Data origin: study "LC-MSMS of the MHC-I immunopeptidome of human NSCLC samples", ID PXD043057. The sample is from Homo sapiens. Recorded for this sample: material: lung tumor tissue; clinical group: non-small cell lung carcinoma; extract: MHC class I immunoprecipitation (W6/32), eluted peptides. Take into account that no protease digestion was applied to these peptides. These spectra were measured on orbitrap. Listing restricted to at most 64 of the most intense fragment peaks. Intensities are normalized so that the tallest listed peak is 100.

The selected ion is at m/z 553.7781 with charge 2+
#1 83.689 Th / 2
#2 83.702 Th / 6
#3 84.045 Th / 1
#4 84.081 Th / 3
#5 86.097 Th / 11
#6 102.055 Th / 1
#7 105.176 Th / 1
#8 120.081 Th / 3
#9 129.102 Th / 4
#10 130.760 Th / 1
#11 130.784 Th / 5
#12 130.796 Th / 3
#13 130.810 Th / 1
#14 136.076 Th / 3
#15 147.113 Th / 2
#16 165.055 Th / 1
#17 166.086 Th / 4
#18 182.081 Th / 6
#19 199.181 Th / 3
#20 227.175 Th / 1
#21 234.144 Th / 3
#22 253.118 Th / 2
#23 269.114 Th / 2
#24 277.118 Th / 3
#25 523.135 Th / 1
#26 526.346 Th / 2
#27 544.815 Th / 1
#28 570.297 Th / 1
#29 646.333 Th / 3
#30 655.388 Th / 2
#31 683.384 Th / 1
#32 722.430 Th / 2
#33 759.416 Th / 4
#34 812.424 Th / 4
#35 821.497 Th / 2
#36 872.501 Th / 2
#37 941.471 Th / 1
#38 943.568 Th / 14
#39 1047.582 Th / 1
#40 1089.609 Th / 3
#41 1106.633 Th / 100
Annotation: 166.086 is y1 +F | 570.297 is b5 | 683.384 is b6 +I | 812.424 is b7 +E | 941.471 is b8 +E | 277.118 is y2-H2O | 655.388 is a6 | 84.045 is imm E-H2O | 86.097 is imm L/I | 102.055 is imm E | 120.081 is imm F
Top hit: AVRENIEEF
Conf.: 0.90
Mods: none; Formula: C48H75N13O17; Monoisotopic mass: 1105.5404 Da; Explained intensity: 15%; Cleavages seen: 4 of 8; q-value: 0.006; Protein match: Armadillo repeat-containing protein 6 (ARMC6, Q6NXE6); Species: Homo sapiens; Neutral mass: 1105.542 Da; Residues the ladder does not order: A1-N5